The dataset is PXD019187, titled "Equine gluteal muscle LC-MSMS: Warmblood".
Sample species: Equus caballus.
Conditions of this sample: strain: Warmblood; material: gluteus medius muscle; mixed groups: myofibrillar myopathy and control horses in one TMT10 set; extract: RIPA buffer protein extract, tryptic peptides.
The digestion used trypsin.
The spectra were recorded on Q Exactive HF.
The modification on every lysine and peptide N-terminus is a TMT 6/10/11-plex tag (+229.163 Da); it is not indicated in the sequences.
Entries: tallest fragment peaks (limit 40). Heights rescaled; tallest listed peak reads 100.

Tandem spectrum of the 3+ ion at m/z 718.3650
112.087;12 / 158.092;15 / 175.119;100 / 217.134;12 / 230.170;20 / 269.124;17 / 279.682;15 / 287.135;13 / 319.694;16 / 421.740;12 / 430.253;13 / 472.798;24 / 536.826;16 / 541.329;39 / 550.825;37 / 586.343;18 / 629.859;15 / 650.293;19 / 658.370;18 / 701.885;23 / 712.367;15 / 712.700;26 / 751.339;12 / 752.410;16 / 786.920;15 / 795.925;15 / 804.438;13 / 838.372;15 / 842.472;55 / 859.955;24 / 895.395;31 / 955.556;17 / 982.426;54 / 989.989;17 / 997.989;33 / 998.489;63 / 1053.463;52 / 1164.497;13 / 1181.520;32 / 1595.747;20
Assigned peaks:
175.119,y1 +R
650.293,y5
751.339,y6 +T
838.372,y7 +S
895.395,y8 +G
982.426,y9 +S
1053.463,y10 +A
1181.520,y11 +Q
1595.747,y15
279.682,b3++ +TAR
430.253,b6++ +PFG
550.825,b8++ +IQ
586.343,b9++ +A
629.859,b10++ +S
658.370,b11++ +G
701.885,b12++ +S
752.410,b13++ +T
795.925,b14++ +S
859.955,b15++ +Q
989.989,b17++ +ME
158.092,y1-NH3
287.135,y2-NH3
1164.497,y11-NH3
541.329,b3-NH3
319.694,b4-NH3++
842.472,b6-NH3
421.740,b6-NH3++
955.556,b7-NH3
786.920,b14-H2O++
712.367,precursor-H2O+++
712.700,precursor-NH3+++
112.087,Imm-R-NH3
230.170,cleaved tag
First choice: TARPFGIQASGSTSQMER [high]
Elemental formula: C87[13C]4H150N27[15N]O30S
Calculated monoisotopic mass: 2152.0898 Da
Mass error: -7.7 ppm
Intensity explained: 82%
Cleavages seen: 12 of 17
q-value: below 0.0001
Species: Equus caballus
Order not fixed by the main ion series: T1-R3, P4-G6, M16-E17